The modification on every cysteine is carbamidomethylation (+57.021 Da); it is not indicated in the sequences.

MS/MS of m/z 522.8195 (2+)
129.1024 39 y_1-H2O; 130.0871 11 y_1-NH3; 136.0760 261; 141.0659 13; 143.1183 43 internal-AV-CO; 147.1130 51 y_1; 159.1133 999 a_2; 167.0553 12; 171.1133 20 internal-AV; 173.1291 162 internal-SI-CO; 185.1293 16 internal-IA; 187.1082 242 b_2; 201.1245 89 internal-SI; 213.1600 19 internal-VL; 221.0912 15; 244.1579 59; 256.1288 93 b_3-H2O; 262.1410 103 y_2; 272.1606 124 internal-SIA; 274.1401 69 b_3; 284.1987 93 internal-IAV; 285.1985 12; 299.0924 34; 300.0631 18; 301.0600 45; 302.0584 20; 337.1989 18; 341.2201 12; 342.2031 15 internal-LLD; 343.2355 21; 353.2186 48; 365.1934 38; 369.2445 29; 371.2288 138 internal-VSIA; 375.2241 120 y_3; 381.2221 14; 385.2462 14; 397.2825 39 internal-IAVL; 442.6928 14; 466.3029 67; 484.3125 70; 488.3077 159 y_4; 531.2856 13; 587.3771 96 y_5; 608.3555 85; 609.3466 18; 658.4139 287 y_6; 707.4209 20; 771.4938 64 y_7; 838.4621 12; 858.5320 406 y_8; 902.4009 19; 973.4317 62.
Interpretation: SVSIAVLLDK
P(correct): 99%
PTMs: none
Chemical formula: C47H85N11O15
Theoretical neutral mass: 1043.6227 Da
Matched intensity: 77%
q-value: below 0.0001
Protein match: Hypoxanthine phosphoribosyltransferase (hpt, Q57AR9)
Protein positions: 125-134
Order taken from the database: S1-V2

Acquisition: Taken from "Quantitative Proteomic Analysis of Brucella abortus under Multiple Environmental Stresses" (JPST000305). The sample originates from Brucella abortus. Sample conditions: strain: 104-M; material: cells. The protease used was trypsin. What were the spectra measured on? Q Exactive.